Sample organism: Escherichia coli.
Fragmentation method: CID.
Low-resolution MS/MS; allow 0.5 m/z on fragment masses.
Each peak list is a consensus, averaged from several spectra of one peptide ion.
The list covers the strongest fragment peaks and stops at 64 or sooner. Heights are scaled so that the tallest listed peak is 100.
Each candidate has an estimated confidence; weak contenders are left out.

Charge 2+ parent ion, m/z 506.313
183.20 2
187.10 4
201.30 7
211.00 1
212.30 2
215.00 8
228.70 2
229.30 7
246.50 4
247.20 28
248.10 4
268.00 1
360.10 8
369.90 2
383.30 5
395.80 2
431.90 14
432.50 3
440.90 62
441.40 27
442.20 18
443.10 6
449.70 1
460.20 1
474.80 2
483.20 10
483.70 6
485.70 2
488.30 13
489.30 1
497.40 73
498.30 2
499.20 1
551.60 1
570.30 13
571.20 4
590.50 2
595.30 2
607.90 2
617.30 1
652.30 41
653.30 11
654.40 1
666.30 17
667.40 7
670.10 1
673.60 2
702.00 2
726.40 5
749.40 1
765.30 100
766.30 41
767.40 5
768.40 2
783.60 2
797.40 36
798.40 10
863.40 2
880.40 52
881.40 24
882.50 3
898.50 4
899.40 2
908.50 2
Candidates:
#1 LTARPILDI, probability 99%
Modifications: none; From protein: Right origin-binding protein (rob, P0ACI0); Protein positions: 68-76; Organism: Escherichia coli
Peak identities: 187.10: a2, 215.00: b2, 247.20: y2, 360.10: y3, 440.90: b8²⁺ or y8-H2O²⁺, 442.20: b4, 443.10: b4 iso1, 497.40: parent-H2O²⁺, 570.30: y5, 571.20: y5 iso1, 652.30: b6, 653.30: b6 iso1, 726.40: y6, 765.30: b7, 766.30: b7 iso1, 797.40: y7, 798.40: y7 iso1, 863.40: b8-NH3, 880.40: b8, 898.50: y8, 899.40: y8 iso1